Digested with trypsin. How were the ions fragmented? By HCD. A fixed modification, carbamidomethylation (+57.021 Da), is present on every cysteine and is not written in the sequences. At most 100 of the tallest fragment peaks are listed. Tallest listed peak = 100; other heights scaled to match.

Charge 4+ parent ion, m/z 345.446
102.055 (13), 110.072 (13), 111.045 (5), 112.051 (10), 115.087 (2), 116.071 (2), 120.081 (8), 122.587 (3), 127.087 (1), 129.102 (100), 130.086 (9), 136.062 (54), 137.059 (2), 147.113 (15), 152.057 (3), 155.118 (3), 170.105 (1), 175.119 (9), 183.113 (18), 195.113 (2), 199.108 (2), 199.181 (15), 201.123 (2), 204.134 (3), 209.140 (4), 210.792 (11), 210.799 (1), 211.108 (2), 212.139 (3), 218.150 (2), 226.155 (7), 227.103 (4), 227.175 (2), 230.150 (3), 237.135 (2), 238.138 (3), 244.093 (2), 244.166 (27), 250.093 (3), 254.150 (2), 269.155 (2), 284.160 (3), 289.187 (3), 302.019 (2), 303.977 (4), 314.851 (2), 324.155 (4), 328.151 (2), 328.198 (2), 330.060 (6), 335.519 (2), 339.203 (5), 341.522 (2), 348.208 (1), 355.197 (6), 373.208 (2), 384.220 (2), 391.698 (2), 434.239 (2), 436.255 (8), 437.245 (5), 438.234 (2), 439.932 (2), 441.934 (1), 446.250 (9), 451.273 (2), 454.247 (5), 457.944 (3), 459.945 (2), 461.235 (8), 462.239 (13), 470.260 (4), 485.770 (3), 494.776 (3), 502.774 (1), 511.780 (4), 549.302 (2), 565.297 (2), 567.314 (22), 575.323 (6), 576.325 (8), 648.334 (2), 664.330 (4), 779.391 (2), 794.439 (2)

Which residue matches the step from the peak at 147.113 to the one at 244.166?
The gap comes to 97.053. The residue that fits is proline (P), residue mass 97.053.

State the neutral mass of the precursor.
From (m/z − 1.00728) × 4 we get 1377.755 Da.

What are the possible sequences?
EVKPETKPPEPK (99%)

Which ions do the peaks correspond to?
147.11 y1, 244.17 y2, 122.59 y2 2+, 373.21 y3, 470.26 y4, 567.31 y5, 284.16 y5 2+, 348.21 y6 2+, 511.78 y9 2+, 341.52 y9 3+, 384.22 y10 3+, 129.10 y1-H2O, 130.09 y1-NH3, 226.16 y2-H2O, 355.20 y3-H2O, 549.30 y5-H2O, 454.25 y8-H2O 2+, 502.77 y9-H2O 2+, 211.11 b2-H2O, 339.20 b3-H2O, 170.11 b3-H2O 2+, 436.26 b4-H2O, 565.30 b5-H2O, 794.44 b7-H2O, 446.25 b8-H2O 2+, 494.78 b9-H2O 2+, 102.06 a1, 201.12 a2, 324.16 int PPE, 328.15 int PET

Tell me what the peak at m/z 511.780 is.
That peak, m/z 511.780, is y9 2+: the last 9 residues (PETKPPEPK), charge 2+.

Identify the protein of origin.
Gamma-aminobutyric acid receptor subunit alpha-1 (Gabra1, P62812), residues 398 to 409.